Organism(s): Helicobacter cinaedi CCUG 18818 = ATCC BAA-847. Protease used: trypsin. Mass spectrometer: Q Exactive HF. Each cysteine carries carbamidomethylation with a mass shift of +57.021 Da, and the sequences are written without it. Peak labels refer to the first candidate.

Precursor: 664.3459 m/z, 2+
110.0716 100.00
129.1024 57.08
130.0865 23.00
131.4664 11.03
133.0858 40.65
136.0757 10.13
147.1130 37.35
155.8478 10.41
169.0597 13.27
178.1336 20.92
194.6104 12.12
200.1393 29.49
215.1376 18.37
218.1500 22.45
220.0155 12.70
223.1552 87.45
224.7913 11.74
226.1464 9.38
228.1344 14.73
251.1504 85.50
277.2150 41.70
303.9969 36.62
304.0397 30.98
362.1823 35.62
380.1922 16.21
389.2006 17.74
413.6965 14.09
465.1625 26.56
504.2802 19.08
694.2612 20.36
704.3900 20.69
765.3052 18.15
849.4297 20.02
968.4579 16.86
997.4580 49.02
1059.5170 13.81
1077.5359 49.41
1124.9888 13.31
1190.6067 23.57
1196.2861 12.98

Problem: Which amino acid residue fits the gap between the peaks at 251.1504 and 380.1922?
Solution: Gap: 129.0418 | Match: glutamate (E) | Residue mass: 129.0426

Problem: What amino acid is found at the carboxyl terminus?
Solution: K, that is, lysine.

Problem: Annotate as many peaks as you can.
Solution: 147.1130 y1 +K, 218.1500 y2 +A, 849.4297 y8, 1077.5359 y10 +EV, 251.1504 b2 +HL, 380.1922 b3 +E, 997.4580 b9, 129.1024 y1-H2O, 130.0865 y1-NH3, 200.1393 y2-H2O, 362.1823 b3-H2O, 389.2006 b7-H2O^2, 223.1552 a2, 110.0716 Imm-H

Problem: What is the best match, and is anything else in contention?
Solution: HLEVNTTSDIAK (99%)